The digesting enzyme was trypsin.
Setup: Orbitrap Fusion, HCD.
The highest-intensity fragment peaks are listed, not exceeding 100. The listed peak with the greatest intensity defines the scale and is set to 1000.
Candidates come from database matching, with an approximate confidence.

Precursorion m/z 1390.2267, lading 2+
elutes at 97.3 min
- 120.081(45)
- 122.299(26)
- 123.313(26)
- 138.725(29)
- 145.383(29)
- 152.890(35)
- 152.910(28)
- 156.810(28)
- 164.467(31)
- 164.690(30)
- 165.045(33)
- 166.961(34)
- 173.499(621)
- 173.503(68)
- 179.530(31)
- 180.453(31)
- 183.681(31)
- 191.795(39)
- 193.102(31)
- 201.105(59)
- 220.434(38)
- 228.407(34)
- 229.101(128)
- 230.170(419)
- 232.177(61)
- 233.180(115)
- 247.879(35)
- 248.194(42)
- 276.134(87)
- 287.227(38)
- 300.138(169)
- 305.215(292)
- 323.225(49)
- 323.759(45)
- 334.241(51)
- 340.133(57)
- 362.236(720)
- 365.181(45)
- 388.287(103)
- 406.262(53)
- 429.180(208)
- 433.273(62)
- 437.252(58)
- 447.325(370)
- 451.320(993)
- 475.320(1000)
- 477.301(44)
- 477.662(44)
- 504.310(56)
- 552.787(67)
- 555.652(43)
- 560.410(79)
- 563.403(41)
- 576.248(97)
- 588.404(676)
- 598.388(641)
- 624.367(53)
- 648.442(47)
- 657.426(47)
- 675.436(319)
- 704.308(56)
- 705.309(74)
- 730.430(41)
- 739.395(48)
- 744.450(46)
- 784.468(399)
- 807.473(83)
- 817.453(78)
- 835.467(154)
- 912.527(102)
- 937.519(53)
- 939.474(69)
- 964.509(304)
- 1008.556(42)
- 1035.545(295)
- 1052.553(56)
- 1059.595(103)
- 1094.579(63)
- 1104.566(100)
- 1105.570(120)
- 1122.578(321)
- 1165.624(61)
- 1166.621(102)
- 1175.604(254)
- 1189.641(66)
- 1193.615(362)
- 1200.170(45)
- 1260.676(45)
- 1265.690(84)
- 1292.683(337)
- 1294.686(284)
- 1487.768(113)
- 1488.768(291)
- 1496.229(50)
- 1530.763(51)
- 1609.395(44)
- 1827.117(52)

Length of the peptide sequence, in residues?
19 residues.

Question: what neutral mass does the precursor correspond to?
With 1.00728 as the proton mass, (m/z − 1.00728) × 2 = 2778.439 Da.

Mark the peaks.
b2 = 475.320 | y1 = 451.320 | b1 = 362.236 | b3 = 588.404 | y2 = 598.388 | y3 = 784.468 | a2 = 447.325 | b9 = 1193.615 | b10 = 1292.683 | b8 = 1122.578 | b4 = 675.436 | b6 = 964.509 | b7 = 1035.545 | intact tag = 305.215 | b9-H2O = 1175.604 | int PMAE = 429.180 | int PMA = 300.138 | b5 = 835.467 | int PM = 229.101 | b8-H2O M+1 = 1105.570 | y9 = 1487.768 | y5 = 1059.595 | y4 = 912.527 | b8-H2O = 1104.566 | int PMAEF = 576.248 | int FQ = 276.134 | a5 = 807.473 | a3 = 560.410 | b5-H2O = 817.453 | a8 = 1094.579 | a9 = 1165.624 | int PM-CO = 201.105 | int PMAEFQ = 704.308 | a1 = 334.241 | b4-H2O = 657.426 | F immonium = 120.081

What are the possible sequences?
(+304.21)-GILSC(+57.02)EASAVPMAEFQWFK(+304.21) [99%]

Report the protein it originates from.
Opioid-binding protein/cell adhesion molecule (Opcml, P32736), residues 240 to 258.

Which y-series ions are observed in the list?
y1, y2, y3, y4, y5 and y9.

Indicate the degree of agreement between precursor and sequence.
Error in ppm: +0.7 (calculated m/z 1390.2258).